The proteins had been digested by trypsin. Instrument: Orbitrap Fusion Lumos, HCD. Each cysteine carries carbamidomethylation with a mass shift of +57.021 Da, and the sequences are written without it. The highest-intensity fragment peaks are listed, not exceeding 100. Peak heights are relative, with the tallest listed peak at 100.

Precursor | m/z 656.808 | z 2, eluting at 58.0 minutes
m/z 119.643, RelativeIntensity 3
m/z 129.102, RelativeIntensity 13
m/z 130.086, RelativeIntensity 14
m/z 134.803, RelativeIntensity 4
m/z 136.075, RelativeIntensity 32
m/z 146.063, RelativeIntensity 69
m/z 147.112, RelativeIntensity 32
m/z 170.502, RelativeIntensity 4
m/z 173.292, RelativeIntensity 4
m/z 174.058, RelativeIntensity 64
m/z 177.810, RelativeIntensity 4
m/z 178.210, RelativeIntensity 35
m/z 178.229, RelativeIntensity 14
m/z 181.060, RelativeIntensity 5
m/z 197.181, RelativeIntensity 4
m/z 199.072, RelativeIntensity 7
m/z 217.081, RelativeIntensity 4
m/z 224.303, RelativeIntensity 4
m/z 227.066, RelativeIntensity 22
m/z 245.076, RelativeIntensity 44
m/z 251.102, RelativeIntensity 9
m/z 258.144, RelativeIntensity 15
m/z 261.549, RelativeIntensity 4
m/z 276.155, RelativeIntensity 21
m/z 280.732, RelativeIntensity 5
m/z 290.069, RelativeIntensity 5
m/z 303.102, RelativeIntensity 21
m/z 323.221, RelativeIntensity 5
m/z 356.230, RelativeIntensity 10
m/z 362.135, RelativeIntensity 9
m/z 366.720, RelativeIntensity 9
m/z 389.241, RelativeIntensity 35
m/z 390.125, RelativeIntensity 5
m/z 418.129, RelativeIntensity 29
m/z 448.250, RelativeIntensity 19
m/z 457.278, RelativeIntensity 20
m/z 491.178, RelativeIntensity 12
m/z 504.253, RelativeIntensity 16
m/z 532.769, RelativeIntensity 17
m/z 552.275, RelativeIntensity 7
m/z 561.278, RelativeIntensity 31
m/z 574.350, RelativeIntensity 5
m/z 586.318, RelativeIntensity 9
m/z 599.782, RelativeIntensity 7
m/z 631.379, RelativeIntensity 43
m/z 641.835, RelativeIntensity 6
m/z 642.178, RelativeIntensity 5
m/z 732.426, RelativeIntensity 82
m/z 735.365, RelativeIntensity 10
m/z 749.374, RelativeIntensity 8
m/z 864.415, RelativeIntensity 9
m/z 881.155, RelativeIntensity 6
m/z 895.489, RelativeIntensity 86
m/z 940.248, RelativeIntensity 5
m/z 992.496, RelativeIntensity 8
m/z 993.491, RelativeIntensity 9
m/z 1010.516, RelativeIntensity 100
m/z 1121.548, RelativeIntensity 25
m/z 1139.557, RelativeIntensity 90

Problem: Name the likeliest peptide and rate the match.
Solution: (ac)-MEDYTK(gg)IEK - 0.99

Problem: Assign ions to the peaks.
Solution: 129.102 is y_1-H2O; 130.086 is y_1-NH3; 136.075 is immonium Y; 146.063 is a_1; 147.112 is y_1; 174.058 is b_1; 217.081 is int. ED-CO; 227.066 is int. ED-H2O; 245.076 is int. ED; 258.144 is y_2-H2O; 276.155 is y_2; 303.102 is b_2; 356.230 is int. K(gg)I; 366.720 is y_5++; 389.241 is y_3; 418.129 is b_3; 448.250 is y_6++; 457.278 is int. TK(gg)I; 561.278 is y_8-H2O++; 586.318 is int. TK(gg)IE; 631.379 is y_4; 732.426 is y_5; 895.489 is y_6; 992.496 is y_7-H2O; 993.491 is y_7-NH3; 1010.516 is y_7; 1121.548 is y_8-H2O; 1139.557 is y_8

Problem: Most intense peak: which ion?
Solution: The ion observed at m/z 1010.516 is y_7. It represents the last 7 residues (DYTKIEK), charge 1+.

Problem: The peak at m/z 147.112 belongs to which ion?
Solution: The identity of the m/z 147.112 peak is y_1: the last residue (K), charge 1+.

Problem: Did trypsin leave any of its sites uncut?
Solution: Count: 0.

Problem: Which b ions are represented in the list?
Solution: b1, b2 and b3.